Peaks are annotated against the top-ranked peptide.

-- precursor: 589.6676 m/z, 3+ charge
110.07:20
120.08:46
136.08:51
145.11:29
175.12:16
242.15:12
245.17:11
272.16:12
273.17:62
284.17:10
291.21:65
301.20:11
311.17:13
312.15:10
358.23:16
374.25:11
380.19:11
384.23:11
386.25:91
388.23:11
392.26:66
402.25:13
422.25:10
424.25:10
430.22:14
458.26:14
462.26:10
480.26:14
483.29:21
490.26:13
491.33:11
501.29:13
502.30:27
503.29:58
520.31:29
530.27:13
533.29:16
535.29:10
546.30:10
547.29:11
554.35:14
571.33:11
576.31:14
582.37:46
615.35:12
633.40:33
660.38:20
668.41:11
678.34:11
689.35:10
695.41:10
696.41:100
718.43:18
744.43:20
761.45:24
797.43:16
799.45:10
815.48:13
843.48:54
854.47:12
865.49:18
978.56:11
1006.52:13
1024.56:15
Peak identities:
mz,ion
120.08,imm. F
136.08,imm. Y
145.11,tag ion
245.17,a1
273.17,b1
291.21,y1
311.17,internal PVN
374.25,y2-H2O
386.25,b2
392.26,y2
483.29,b3
502.30,y3-H2O
503.29,y3-NH3
520.31,y3
582.37,b4
633.40,y4
668.41,a5
696.41,b5
744.43,y5-NH3
761.45,y5
815.48,a6
843.48,b6
Match: (itraq4)-QLPVNFYQIQTK(itraq4) (confident)
Chemical formula: C77[13C]6H131N19[15N]2O21
Mass error: -9.1 ppm
From protein: Proline--tRNA ligase (proS, B5EKH7)
Organism: Acidithiobacillus ferrooxidans
Order not fixed by the main ion series: none

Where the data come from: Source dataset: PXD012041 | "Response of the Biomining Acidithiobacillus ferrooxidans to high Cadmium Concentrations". The sample analysed here came from Acidithiobacillus ferrooxidans ATCC 53993. The sample was digested using trypsin. Mass spectrometer: TripleTOF 5600.